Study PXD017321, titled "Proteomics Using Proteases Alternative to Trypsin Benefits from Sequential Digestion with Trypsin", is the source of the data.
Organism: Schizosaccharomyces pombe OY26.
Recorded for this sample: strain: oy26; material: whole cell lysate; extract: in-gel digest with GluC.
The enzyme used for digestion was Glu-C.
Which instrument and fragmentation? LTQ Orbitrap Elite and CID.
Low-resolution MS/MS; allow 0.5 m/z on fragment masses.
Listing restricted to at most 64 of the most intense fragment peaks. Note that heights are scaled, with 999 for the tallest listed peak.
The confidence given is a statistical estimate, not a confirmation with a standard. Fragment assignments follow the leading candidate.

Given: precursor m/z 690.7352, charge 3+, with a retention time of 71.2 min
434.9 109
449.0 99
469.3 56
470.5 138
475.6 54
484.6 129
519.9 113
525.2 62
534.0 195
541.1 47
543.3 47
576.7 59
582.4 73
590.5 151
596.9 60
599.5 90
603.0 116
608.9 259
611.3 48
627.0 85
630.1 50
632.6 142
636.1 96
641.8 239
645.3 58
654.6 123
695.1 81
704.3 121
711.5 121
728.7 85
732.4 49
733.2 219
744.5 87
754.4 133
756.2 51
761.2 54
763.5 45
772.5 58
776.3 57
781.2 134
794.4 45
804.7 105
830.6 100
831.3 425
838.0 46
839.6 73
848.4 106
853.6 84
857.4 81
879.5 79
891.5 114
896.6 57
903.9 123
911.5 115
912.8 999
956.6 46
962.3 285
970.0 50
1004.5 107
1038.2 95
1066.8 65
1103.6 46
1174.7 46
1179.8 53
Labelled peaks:
m/z 912.8: b19^2
m/z 962.3: b20^2
m/z 608.9: b19^3
m/z 534.0: b11^2
m/z 590.5: b12^2
m/z 484.6: b10^2
m/z 654.6: b13^2
m/z 704.3: b14^2
m/z 891.5: y9
m/z 1004.5: y10
m/z 848.4: b18^2
m/z 804.7: b17^2
m/z 449.0: b9^2
m/z 695.1: b14-H2O^2
m/z 879.5: b9-NH3
m/z 582.4: b5
m/z 1066.8: b11
m/z 896.6: b9
m/z 469.3: b4
m/z 761.2: b16^2
m/z 1179.8: b12
m/z 732.4: b15^2
m/z 1174.7: y12
m/z 1103.6: y11
m/z 763.5: y8
Leading candidate: RLAKLSGGIAVIKVGGSSEVE, 99%
Theoretical neutral mass: 2069.1845 Da; Precursor error: -0.3 ppm; Residues the ladder does not order: R1-K4, S6-I9